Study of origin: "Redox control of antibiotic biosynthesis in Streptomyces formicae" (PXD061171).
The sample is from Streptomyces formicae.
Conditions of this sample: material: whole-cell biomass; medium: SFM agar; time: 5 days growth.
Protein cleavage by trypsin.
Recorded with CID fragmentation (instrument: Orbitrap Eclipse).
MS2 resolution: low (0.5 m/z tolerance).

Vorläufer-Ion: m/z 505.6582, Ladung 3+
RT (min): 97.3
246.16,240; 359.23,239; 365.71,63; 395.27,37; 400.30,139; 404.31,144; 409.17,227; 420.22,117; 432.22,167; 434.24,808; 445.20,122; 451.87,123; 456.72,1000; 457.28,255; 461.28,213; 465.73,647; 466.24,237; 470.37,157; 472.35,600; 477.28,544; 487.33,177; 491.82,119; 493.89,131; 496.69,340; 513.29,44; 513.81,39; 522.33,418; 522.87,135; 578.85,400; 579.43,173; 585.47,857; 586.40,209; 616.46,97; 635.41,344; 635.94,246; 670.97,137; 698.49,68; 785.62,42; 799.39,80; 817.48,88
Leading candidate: (+304.21)-TPLNSLLILAR
Certainty: 99%
Chemical formula: C63[13C]7H124N16[15N]2O18 | Precursor error: +0.7 ppm | Explained intensity: 57% | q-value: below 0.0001 | Protein match: Circadian input-output histidine kinase CikA (KY5_2675, A0A291Q895) | Location: 988-998 | Organism: Streptomyces formicae | Precursor neutral mass: 1513.953 Da | Order taken from the database: T1-L3
What each peak is:
246.16,240 <y2>; 359.23,239 <y3>; 365.71,63 <b4(2+)>; 395.27,37 <?>; 400.30,139 <b5-H2O(2+)>; 404.31,144 <?>; 409.17,227 <b5(2+)>; 420.22,117 <?>; 432.22,167 <?>; 434.24,808 <?>; 445.20,122 <?>; 451.87,123 <?>; 456.72,1000 <b6-H2O(2+)>; 457.28,255 <?>; 461.28,213 <?>; 465.73,647 <b6(2+)>; 466.24,237 <?>; 470.37,157 <?>; 472.35,600 <y4>; 477.28,544 <?>; 487.33,177 <?>; 491.82,119 <?>; 493.89,131 <?>; 496.69,340 <?>; 513.29,44 <b7-H2O(2+)>; 513.81,39 <?>; 522.33,418 <b7(2+)>; 522.87,135 <?>; 578.85,400 <b8(2+)>; 579.43,173 <?>; 585.47,857 <y5>; 586.40,209 <y5 13C>; 616.46,97 <b3>; 635.41,344 <b9(2+)>; 635.94,246 <?>; 670.97,137 <b10(2+)>; 698.49,68 <y6>; 785.62,42 <y7>; 799.39,80 <?>; 817.48,88 <b5>